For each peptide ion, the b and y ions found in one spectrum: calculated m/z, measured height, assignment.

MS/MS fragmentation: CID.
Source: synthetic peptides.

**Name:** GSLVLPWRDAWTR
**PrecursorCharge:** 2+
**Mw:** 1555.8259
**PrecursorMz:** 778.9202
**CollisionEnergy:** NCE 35
MZ=258.145|INT=6 <b3>
MZ=276.167|INT=2 <y2>
MZ=357.213|INT=10 <b4>
MZ=402.709|INT=1 <y6(2+)>
MZ=455.269|INT=1 <b8(2+)>
MZ=462.246|INT=3 <y3>
MZ=470.297|INT=2 <b5>
MZ=512.782|INT=1 <b9(2+)>
MZ=533.283|INT=92 <y4>
MZ=544.275|INT=9 <y8(2+)>
MZ=548.301|INT=1 <b10(2+)>
MZ=567.350|INT=3 <b6>
MZ=600.817|INT=4 <y9(2+)>
MZ=648.310|INT=9 <y5>
MZ=650.352|INT=5 <y10(2+)>
MZ=706.893|INT=5 <y11(2+)>
MZ=750.410|INT=5 <y12(2+)>
MZ=753.429|INT=1 <b7>
MZ=804.411|INT=1 <y6>
MZ=909.531|INT=5 <b8>
MZ=990.490|INT=3 <y7>
MZ=1024.557|INT=100 <b9>
MZ=1087.543|INT=7 <y8>
MZ=1095.595|INT=4 <b10>
MZ=1200.627|INT=1 <y9>
MZ=1281.674|INT=7 <b11>
MZ=1299.696|INT=1 <y10>
MZ=1382.722|INT=8 <b12>

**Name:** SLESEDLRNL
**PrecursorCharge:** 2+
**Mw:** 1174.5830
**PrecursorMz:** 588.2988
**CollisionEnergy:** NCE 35
MZ=201.123|INT=30 <b2>
MZ=246.145|INT=23 <y2>
MZ=330.166|INT=26 <b3>
MZ=380.203|INT=1 <y6(2+)>
MZ=402.246|INT=53 <y3>
MZ=417.198|INT=10 <b4>
MZ=465.730|INT=7 <b8(2+)>
MZ=488.241|INT=51 <y8(2+)>
MZ=515.330|INT=22 <y4>
MZ=522.751|INT=100 <b9(2+)>
MZ=544.783|INT=3 <y9(2+)>
MZ=546.241|INT=14 <b5>
MZ=630.357|INT=45 <y5>
MZ=661.268|INT=16 <b6>
MZ=759.400|INT=23 <y6>
MZ=774.352|INT=19 <b7>
MZ=846.432|INT=89 <y7>
MZ=930.453|INT=72 <b8>
MZ=975.474|INT=63 <y8>
MZ=1044.496|INT=13 <b9>
MZ=1088.558|INT=1 <y9>

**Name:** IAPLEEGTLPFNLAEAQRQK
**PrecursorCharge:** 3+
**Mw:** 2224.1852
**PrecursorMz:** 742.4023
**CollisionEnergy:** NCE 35
MZ=216.140|INT=1 <y3(2+)>
MZ=275.171|INT=1 <y2>
MZ=280.169|INT=1 <y4(2+)>
MZ=282.181|INT=3 <b3>
MZ=380.209|INT=1 <y6(2+)>
MZ=395.265|INT=4 <b4>
MZ=415.728|INT=1 <y7(2+)>
MZ=431.272|INT=1 <y3>
MZ=472.270|INT=1 <y8(2+)>
MZ=524.308|INT=11 <b5>
MZ=529.291|INT=1 <y9(2+)>
MZ=559.331|INT=1 <y4>
MZ=602.825|INT=1 <y10(2+)>
MZ=630.368|INT=3 <y5>
MZ=651.352|INT=16 <y11(2+)>
MZ=653.350|INT=18 <b6>
MZ=707.894|INT=20 <y12(2+)>
MZ=710.372|INT=9 <b7>
MZ=758.418|INT=18 <y13(2+)>
MZ=759.411|INT=5 <y6>
MZ=786.928|INT=70 <y14(2+)>
MZ=811.420|INT=5 <b8>
MZ=830.448|INT=1 <y7>
MZ=851.450|INT=63 <y15(2+)>
MZ=915.971|INT=67 <y16(2+)>
MZ=924.504|INT=6 <b9>
MZ=943.532|INT=1 <y8>
MZ=1021.556|INT=100 <b10>
MZ=1040.047|INT=1 <b19(2+)>
MZ=1056.558|INT=4 <y19(2+)>
MZ=1057.575|INT=3 <y9>
MZ=1168.625|INT=1 <b11>
MZ=1204.643|INT=1 <y10>
MZ=1301.696|INT=1 <y11>
MZ=1414.780|INT=1 <y12>
MZ=1595.832|INT=1 <b15>

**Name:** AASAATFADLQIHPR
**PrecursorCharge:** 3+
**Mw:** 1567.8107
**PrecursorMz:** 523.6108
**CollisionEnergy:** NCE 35
MZ=175.119|INT=1 <y1>
MZ=205.119|INT=1 <y3(2+)>
MZ=230.114|INT=2 <b3>
MZ=261.661|INT=1 <y4(2+)>
MZ=272.172|INT=3 <y2>
MZ=301.151|INT=2 <b4>
MZ=325.690|INT=1 <y5(2+)>
MZ=372.188|INT=5 <b5>
MZ=382.232|INT=8 <y6(2+)>
MZ=409.231|INT=3 <y3>
MZ=439.746|INT=3 <y7(2+)>
MZ=473.235|INT=2 <b6>
MZ=475.264|INT=11 <y8(2+)>
MZ=522.315|INT=1 <y4>
MZ=548.799|INT=21 <y9(2+)>
MZ=599.322|INT=40 <y10(2+)>
MZ=620.304|INT=1 <b7>
MZ=634.841|INT=34 <y11(2+)>
MZ=649.330|INT=1 <b13(2+)>
MZ=650.373|INT=2 <y5>
MZ=670.359|INT=21 <y12(2+)>
MZ=691.341|INT=1 <b8>
MZ=697.857|INT=2 <b14(2+)>
MZ=713.875|INT=100 <y13(2+)>
MZ=749.394|INT=6 <y14(2+)>
MZ=763.457|INT=1 <y6>
MZ=806.368|INT=1 <b9>
MZ=878.484|INT=1 <y7>
MZ=949.521|INT=1 <y8>
MZ=1047.510|INT=1 <b11>
MZ=1096.590|INT=1 <y9>

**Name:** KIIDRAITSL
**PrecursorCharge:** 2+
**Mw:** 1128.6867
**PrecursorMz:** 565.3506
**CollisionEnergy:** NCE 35
MZ=219.134|INT=11 <y2>
MZ=242.186|INT=7 <b2>
MZ=320.182|INT=14 <y3>
MZ=349.221|INT=1 <b6(2+)>
MZ=355.270|INT=5 <b3>
MZ=388.219|INT=1 <y7(2+)>
MZ=405.763|INT=14 <b7(2+)>
MZ=433.266|INT=3 <y4>
MZ=444.761|INT=1 <y8(2+)>
MZ=456.287|INT=42 <b8(2+)>
MZ=470.297|INT=21 <b4>
MZ=499.803|INT=74 <b9(2+)>
MZ=501.303|INT=2 <y9(2+)>
MZ=504.303|INT=1 <y5>
MZ=626.398|INT=8 <b5>
MZ=660.404|INT=33 <y6>
MZ=697.436|INT=8 <b6>
MZ=775.431|INT=25 <y7>
MZ=810.520|INT=56 <b7>
MZ=888.515|INT=100 <y8>
MZ=911.567|INT=9 <b8>
MZ=998.599|INT=3 <b9>
MZ=1001.599|INT=62 <y9>